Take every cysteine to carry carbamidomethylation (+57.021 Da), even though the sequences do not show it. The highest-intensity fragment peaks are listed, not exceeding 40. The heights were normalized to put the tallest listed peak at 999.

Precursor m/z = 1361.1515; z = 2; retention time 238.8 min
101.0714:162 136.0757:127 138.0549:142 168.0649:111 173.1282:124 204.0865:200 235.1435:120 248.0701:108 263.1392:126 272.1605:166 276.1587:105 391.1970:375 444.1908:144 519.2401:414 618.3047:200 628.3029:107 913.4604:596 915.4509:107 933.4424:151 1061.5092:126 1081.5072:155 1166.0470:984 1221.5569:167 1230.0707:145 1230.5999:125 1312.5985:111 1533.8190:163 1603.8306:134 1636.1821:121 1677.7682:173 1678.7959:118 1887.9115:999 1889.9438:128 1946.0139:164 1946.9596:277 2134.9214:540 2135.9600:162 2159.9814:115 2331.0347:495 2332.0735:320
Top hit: VYQPVSCPLSDLSENVESVVNEEK
ID confidence: 90%
Next best: none close
Modifications: only the fixed ones
Molecular formula: C116H185N29O44S
Precursor error: +1.2 ppm
Matched intensity: 50%
Bonds covered: 8 of 23
Protein: Protein SCAF11 (SCAF11, Q99590)
Observed mass: 2720.288 Da
What each peak is: 101.0714: immonium Q; 136.0757: immonium Y; 235.1435: a2; 248.0701: internal SC; 263.1392: b2; 276.1587: y2; 391.1970: b3; 444.1908: internal PVSC; 519.2401: y4; 618.3047: y5; 915.4509: y8-H2O; 933.4424: y8; 1166.0470: y21^2; 1221.5569: y22-NH3^2; 1230.0707: y22^2; 1677.7682: y15; 1887.9115: y17

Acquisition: The sample was sourced from Homo sapiens. Conditions of this sample: fraction: 04. Digestion of the proteins employed trypsin. Fragmentation mode: HCD.